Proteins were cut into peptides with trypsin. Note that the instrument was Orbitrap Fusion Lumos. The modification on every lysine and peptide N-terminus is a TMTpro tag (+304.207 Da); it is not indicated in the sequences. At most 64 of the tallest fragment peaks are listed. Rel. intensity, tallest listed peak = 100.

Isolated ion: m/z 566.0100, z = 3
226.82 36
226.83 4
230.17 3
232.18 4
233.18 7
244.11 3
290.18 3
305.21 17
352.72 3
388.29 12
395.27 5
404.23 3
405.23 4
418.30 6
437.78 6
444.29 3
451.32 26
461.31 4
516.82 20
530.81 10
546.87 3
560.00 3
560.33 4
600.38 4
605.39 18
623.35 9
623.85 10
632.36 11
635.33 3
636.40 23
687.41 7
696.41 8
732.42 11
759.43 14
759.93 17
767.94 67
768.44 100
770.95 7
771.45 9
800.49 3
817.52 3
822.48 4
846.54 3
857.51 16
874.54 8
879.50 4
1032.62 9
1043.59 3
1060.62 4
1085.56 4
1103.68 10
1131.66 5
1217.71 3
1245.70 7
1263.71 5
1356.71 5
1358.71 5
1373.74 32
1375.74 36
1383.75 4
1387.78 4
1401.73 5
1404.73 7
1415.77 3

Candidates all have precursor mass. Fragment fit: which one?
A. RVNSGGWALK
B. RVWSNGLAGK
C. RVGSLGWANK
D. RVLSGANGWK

Candidate C. Count the b and y ions that match: 4 for A, 4 for B, 14 for C and 6 for D.

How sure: 99%
Annotated peaks: 305.21 -> tag ion, 352.72 -> b4++, 437.78 -> b6++, 451.32 -> y1, 461.31 -> b1, 530.81 -> b7++, 560.00 -> prec-H2O+++, 560.33 -> prec-NH3+++, 600.38 -> b3-NH3, 623.35 -> b9++, 636.40 -> y3, 687.41 -> b4-NH3, 800.49 -> b5-NH3, 817.52 -> b5, 822.48 -> y4, 857.51 -> b6-NH3, 874.54 -> b6, 879.50 -> y5, 1032.62 -> a7, 1043.59 -> b7-NH3, 1060.62 -> b7, 1131.66 -> b8, 1217.71 -> a9, 1245.70 -> b9